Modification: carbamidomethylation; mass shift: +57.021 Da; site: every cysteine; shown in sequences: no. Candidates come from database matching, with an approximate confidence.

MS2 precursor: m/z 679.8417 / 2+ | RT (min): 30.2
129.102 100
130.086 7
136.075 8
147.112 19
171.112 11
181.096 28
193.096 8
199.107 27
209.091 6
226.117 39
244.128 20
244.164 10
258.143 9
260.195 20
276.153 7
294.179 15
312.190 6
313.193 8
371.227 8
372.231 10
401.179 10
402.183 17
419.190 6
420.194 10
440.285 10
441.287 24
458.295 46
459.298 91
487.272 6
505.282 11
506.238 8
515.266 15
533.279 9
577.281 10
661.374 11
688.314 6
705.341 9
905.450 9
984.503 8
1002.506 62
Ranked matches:
#1 [+42.0106]-ADKPTVQATEEK, probability 98%
Calculated monoisotopic mass: 1357.6725 Da; Matched intensity: 34%; Bond coverage: 7 of 11; Protein: non-specific serine/threonine protein kinase (MEDL_63647, A0A8S3V6C4); Organism: Mytilus edulis; Stretches of unproven order: A1-K3, T5-V6, T9-E10
Fragment assignments:
* 147.112 = y1
* 276.153 = y2
* 506.238 = y4
* 577.281 = y5
* 705.341 = y6
* 905.450 = y8
* 1002.506 = y9
* 129.102 = y1-H2O
* 130.086 = y1-NH3
* 258.143 = y2-H2O
* 688.314 = y6-NH3
* 984.503 = y9-H2O

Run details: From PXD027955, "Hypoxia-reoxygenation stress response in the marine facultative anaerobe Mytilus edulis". Sample organism: Mytilus edulis. Recorded for this sample: material: digestive gland mitochondria; extract: phosphoprotein enrichment; treatment: normoxic control. The proteins underwent trypsin digestion. Measurements were performed with Q Exactive as the instrument.